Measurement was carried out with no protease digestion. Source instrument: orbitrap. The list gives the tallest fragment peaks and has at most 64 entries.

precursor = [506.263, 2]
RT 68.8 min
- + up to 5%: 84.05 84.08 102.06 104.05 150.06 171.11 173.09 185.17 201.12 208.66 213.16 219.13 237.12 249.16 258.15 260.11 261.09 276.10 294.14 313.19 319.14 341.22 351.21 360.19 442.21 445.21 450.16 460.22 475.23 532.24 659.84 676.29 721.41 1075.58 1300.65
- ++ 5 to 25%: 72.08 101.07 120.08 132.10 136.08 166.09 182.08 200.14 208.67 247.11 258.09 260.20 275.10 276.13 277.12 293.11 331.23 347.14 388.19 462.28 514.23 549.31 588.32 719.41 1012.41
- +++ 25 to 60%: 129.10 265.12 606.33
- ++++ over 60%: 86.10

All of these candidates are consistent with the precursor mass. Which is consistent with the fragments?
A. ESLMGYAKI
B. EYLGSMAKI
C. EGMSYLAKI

B, EYLGSMAKI. Series b and y, matched ions: 3 for A, 8 for B and 3 for C.

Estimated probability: 0.99
Interpreted peaks:
imm(E-18) 84.05
imm(K-17) 84.08
imm(L/I) 86.10
a1 102.06
imm(M) 104.05
y1 132.10
imm(Y) 136.08
int(LG) 171.11
int(AK) 200.14
int(GSM-18) 258.09
int(LGS) 258.15
y2 260.20
a2 265.12
b2-18 275.10
int(GSM) 276.10
b2 293.11
y3 331.23
int(GSMA) 347.14
y7-18(2+) 351.21
b3-18 388.19
b4-18 445.21
y4 462.28
b5-18 532.24
y5 549.31
y6-18 588.32
y6 606.33
y7 719.41